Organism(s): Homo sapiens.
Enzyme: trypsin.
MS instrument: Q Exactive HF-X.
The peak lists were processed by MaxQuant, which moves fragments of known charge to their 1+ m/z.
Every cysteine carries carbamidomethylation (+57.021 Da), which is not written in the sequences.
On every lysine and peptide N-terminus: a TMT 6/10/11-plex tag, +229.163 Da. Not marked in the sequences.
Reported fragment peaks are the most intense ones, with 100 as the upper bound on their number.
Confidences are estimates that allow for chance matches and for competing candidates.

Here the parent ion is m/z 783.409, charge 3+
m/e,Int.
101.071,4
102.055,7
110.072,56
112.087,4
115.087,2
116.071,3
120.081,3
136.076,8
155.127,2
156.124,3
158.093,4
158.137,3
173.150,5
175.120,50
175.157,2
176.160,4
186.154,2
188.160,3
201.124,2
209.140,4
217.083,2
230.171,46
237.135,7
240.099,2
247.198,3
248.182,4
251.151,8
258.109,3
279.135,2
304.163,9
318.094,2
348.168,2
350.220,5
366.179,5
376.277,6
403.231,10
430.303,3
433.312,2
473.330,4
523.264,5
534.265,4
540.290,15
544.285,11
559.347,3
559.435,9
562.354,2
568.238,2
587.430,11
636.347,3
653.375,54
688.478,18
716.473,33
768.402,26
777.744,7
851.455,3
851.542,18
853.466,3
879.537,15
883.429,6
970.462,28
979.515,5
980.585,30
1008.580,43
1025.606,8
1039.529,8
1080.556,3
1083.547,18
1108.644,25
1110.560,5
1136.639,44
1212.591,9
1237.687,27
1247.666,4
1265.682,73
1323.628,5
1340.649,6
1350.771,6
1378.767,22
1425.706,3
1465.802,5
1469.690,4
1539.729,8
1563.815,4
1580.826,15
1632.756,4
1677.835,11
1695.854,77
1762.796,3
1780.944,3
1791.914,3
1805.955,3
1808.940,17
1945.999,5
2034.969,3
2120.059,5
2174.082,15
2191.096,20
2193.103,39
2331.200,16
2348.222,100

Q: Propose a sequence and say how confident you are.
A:
#1 KEYEQELSDDLHVER (prob. 99%)

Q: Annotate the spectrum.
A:
- 101.071: immonium Q
- 102.055: immonium E
- 110.072: immonium H
- 112.087: immonium R-17
- 136.076: immonium Y
- 158.093: y1-17
- 175.120: y1
- 201.124: int LS
- 209.140: int HV-28
- 230.171: whole tag
- 237.135: int HV
- 240.099: int EQ-18
- 251.151: int LH
- 258.109: int EQ
- 304.163: y2
- 318.094: int SDD
- 350.220: int LHV
- 366.179: int DLH
- 403.231: y3
- 523.264: y4-17
- 540.290: y4
- 559.435: a1
- 587.430: b1
- 636.347: y5-17
- 653.375: y5
- 688.478: a2
- 716.473: b2
- 768.402: y6
- 851.542: a3
- 879.537: b3
- 883.429: y7
- 970.462: y8
- 980.585: a4
- 1008.580: b4
- 1083.547: y9
- 1108.644: a5
- 1136.639: b5
- 1212.591: y10
- 1237.687: a6
- 1247.666: b6-18
- 1265.682: b6
- 1323.628: y11-17
- 1340.649: y11
- 1350.771: a7
- 1378.767: b7
- 1465.802: b8
- 1469.690: y12
- 1580.826: b9
- 1632.756: y13
- 1677.835: b10-18
- 1695.854: b10
- 1780.944: a11
- 1791.914: b11-17
- 1808.940: b11
- 1945.999: b12
- 2348.222: prec

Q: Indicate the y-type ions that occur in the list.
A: y1, y2, y3, y4, y5, y6, y7, y8, y9, y10, y11, y12 and y13.

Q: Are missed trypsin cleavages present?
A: Number missed: 1, directly after K1.